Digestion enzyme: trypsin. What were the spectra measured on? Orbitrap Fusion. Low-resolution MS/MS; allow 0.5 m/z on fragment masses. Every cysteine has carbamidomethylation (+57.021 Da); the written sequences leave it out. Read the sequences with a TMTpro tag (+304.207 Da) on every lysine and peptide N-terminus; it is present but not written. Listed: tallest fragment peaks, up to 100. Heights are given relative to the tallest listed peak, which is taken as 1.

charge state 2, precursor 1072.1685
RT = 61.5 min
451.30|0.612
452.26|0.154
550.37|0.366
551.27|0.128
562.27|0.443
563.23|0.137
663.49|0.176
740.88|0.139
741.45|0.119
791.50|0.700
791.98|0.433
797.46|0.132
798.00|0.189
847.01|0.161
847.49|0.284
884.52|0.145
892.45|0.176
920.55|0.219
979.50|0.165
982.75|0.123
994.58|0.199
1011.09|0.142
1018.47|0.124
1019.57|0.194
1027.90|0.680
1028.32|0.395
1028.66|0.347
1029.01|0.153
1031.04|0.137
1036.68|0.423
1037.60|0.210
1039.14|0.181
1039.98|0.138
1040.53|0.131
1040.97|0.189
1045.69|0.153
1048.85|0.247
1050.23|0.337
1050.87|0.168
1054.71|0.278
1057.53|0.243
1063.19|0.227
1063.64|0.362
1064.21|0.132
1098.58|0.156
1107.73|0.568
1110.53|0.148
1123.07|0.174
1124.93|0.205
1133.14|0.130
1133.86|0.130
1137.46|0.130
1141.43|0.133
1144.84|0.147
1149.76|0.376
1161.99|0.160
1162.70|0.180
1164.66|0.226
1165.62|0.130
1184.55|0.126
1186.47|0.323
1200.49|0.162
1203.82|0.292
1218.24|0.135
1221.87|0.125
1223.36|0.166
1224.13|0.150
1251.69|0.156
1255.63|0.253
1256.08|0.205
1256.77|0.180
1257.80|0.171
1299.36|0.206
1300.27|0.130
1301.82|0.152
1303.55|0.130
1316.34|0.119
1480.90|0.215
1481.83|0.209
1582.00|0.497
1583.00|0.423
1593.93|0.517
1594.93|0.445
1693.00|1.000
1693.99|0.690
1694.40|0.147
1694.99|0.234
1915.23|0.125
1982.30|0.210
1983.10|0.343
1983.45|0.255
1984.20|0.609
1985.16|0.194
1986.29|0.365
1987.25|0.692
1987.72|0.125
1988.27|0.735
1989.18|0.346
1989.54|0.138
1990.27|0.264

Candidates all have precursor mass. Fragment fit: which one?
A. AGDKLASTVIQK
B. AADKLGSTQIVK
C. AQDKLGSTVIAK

B, AADKLGSTQIVK. b and y ions that find a matching peak: 10 for A, 21 for B and 7 for C.

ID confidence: high, 99%
Fragment matches:
451.30 y1
452.26 y1 13C
550.37 y2
551.27 y2 13C
562.27 b3
563.23 b3 13C
663.49 y3
791.50 y4
791.98 y9 2+
847.01 b11 2+
884.52 y11 2+
892.45 y5
979.50 y6
994.58 b4
1019.57 y7-NH3
1036.68 y7
1037.60 y7 13C
1063.64 parent-H2O 2+
1107.73 b5
1149.76 y8
1164.66 b6
1165.62 b6 13C
1251.69 b7
1480.90 b9
1481.83 b9 13C
1582.00 y9
1583.00 y9 13C
1593.93 b10
1594.93 b10 13C
1693.00 b11
1693.99 b11 13C